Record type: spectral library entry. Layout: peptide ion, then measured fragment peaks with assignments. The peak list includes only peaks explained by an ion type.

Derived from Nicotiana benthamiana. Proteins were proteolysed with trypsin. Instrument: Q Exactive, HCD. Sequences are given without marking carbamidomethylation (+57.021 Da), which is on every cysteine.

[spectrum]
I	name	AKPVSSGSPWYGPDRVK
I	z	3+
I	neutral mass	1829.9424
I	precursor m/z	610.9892
       m/z         RA      label
--------------------------------
  159.0915         11      imm W
  169.1334         50 internal-PV-CO
  197.1283         26 internal-PV
  200.1393         31         b2
  515.2448         12 internal-PVSSGS
  544.6097         23      y15^3
  559.2939         22       y9^2
  614.3636         22         y5
  671.3837         72         y6
  718.3505         67      y13^2
  767.8853         16      y14^2
  768.3882         18 y14^2 isotope
  816.4122        100      y15^2
  834.4434         61         y7
  997.5138         12        b10
 1020.5218         14         y8
 1117.5796         37         y9
 1435.6968         31        y13
Probability: 99%